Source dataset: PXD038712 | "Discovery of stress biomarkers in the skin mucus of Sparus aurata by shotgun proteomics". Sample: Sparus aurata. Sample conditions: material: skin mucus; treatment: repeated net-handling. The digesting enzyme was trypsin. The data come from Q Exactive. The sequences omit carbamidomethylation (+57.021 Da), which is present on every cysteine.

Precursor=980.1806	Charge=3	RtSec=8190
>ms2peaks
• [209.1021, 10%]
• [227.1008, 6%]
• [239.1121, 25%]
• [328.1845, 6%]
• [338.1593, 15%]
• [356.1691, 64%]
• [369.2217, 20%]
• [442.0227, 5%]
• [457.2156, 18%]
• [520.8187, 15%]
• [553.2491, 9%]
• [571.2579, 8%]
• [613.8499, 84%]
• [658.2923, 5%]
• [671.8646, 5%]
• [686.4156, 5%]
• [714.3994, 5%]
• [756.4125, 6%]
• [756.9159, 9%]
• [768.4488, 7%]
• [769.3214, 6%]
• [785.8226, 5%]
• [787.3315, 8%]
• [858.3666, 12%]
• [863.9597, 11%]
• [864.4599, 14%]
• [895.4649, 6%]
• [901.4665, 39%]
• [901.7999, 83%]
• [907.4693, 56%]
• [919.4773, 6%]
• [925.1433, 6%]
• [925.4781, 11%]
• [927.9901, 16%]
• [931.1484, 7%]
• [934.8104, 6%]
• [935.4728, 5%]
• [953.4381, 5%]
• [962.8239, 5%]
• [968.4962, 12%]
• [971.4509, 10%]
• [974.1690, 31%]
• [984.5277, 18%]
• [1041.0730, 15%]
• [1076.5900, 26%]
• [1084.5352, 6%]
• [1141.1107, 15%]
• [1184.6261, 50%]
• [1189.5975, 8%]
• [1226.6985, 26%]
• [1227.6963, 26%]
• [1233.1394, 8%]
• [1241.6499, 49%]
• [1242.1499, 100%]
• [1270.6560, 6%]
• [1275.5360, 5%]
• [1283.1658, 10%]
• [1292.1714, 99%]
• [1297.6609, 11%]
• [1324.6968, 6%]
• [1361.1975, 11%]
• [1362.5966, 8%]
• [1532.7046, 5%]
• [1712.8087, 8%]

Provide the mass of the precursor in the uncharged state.
A neutral mass of 2937.520 Da follows from (m/z − 1.00728) × 3.

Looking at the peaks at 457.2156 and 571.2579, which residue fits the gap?
For a gap of 114.0423, the match is asparagine (N), with residue mass 114.0429.

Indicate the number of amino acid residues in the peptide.
A total of 27 residues.

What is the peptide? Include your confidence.
FAHTNSEALLQSQGIDGEGVVLFRPPR - 99%

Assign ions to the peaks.
| m/z | ion |
|---|---|
| 369.2217 | y3 |
| 520.8187 | y9++ |
| 1226.6985 | y11 |
| 613.8499 | y11++ |
| 756.4125 | y14++ |
| 863.9597 | y16++ |
| 927.9901 | y17++ |
| 984.5277 | y18++ |
| 1041.0730 | y19++ |
| 1076.5900 | y20++ |
| 1141.1107 | y21++ |
| 1184.6261 | y22++ |
| 1241.6499 | y23++ |
| 1292.1714 | y24++ |
| 907.4693 | y25+++ |
| 931.1484 | y26+++ |
| 356.1691 | b3 |
| 457.2156 | b4 |
| 571.2579 | b5 |
| 658.2923 | b6 |
| 787.3315 | b7 |
| 858.3666 | b8 |
| 971.4509 | b9 |
| 1084.5352 | b10 |
| 1712.8087 | b16 |
| 328.1845 | y5-NH3++ |
| 768.4488 | y6-NH3 |
| 1324.6968 | y12-NH3 |
| 919.4773 | y17-NH3++ |
| 1233.1394 | y23-NH3++ |
| 1283.1658 | y24-H2O++ |
| 338.1593 | b3-H2O |
| 553.2491 | b5-H2O |
| 769.3214 | b7-H2O |
| 953.4381 | b9-H2O |
| 974.1690 | prec-H2O+++ |
| 209.1021 | internal-AH |
| 239.1121 | internal-HT |
| 756.9159 | y14++ isotope |
| 864.4599 | y16++ isotope |
| 1227.6963 | y11 isotope |
| 1242.1499 | y23++ isotope |